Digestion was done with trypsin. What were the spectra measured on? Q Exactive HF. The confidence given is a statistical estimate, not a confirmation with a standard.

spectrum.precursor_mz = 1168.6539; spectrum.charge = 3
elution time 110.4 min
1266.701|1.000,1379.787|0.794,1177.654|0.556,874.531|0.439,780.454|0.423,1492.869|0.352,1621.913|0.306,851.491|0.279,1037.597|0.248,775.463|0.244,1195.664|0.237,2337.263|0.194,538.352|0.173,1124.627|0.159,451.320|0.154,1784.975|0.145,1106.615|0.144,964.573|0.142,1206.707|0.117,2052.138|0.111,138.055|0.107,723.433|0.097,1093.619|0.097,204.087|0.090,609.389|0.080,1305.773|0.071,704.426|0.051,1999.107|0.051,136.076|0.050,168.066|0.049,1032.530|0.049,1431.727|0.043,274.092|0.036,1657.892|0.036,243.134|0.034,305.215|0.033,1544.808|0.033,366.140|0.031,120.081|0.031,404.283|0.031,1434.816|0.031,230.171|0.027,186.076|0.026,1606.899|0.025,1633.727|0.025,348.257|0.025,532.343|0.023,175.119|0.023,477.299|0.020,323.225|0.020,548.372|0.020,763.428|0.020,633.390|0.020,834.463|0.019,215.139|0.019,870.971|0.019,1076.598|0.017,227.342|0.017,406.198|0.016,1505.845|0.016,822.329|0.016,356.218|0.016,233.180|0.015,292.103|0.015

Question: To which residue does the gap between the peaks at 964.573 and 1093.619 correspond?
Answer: The gap equals 129.046 and corresponds to glutamate (E), which has a residue mass of 129.043.

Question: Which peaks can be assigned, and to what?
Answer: y1 +K[TMTpro] = 451.320 | y2 +S = 538.352 | y3 +A = 609.389 | y4 +N = 723.433 | y5 +G = 780.454 | y6 +A = 851.491 | y7 +L = 964.573 | y8 +E = 1093.619 | y9 +L = 1206.707 | y10 +V = 1305.773 | y11 +E = 1434.816 | y12 +A = 1505.845 | y13 +T = 1606.899 | b1 +[TMTpro]-V = 404.283 | b3 +GA = 532.343 | b4 +T = 633.390 | b5 +A = 704.426 | b6 +A = 775.463 | b7 +V = 874.531 | b8 +Y = 1037.597 | b9 +S = 1124.627 | b10 +A = 1195.664 | b11 +A = 1266.701 | b12 +I = 1379.787 | b13 +L = 1492.869 | b14 +E = 1621.913 | b15 +Y = 1784.975 | b17 +LT = 1999.107 | y5-NH3 = 763.428 | y6-NH3 = 834.463 | y8-NH3 = 1076.598 | b9-H2O = 1106.615 | b10-H2O = 1177.654 | b18-H2O = 2052.138 | int LT = 215.139 | int LE = 243.134 | int ILE = 356.218 | int LEY = 406.198 | Y immonium = 136.076 | intact tag = 305.215

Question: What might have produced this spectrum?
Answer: [TMTpro]-VGATAAVYSAAILEYLTAEVLELAGNASK[TMTpro]
Confidence: near certain, 99%

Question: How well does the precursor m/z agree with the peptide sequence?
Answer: m/z (calc) = 1168.6546; error = -0.6 ppm.

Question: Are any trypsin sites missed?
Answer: The peptide contains none.

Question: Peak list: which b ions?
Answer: b1, b3, b4, b5, b6, b7, b8, b9, b10, b11, b12, b13, b14, b15 and b17.